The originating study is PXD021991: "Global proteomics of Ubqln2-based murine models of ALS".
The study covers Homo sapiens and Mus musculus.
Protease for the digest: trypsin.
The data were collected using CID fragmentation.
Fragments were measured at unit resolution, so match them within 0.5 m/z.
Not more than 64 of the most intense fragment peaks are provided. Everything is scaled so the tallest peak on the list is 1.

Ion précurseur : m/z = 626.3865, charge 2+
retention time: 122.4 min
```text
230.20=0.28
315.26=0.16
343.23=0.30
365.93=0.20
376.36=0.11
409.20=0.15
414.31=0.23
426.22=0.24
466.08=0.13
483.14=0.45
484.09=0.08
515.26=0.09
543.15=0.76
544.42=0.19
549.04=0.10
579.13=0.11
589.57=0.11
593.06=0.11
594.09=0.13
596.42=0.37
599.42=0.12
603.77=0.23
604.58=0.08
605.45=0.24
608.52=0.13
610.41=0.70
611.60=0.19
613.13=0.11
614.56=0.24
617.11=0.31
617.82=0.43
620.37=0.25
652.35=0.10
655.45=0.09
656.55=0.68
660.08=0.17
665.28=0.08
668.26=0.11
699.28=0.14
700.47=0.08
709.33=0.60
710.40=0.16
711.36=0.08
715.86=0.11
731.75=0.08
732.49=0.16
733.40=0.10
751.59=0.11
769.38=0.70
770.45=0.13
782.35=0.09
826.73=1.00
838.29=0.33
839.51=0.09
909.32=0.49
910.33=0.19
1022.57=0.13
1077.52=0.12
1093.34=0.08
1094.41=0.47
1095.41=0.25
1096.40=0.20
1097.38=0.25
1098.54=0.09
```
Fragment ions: 426.22 y(4), 483.14 y(5) +G, 596.42 y(6) +L, 709.33 y(7) +L, 838.29 y(8) +E, 909.32 y(9) +A, 343.23 b(1) +(+229.16)-L, 414.31 b(2) +A, 543.15 b(3) +E, 656.55 b(4) +L, 769.38 b(5) +L, 1077.52 b(9), 409.20 y(4)-NH3, 315.26 a(1), 515.26 a(3), 617.11 p-H2O++, 484.09 y(5) 13C, 710.40 y(7) 13C, 770.45 b(5) 13C, 910.33 y(9) 13C
Assignment: (+229.16)-LAELLGPPGR, 0.99
Molecular formula: C54[13C]4H99N14[15N]O15
Calculated monoisotopic mass: 1250.7550 Da
Intensity explained: 44%
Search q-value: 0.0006
Source protein: UMP-CMP kinase 2, mitochondrial (Cmpk2, Q3U5Q7)
Location: 62-71
Species: Mus musculus
Measured neutral mass: 1250.758 Da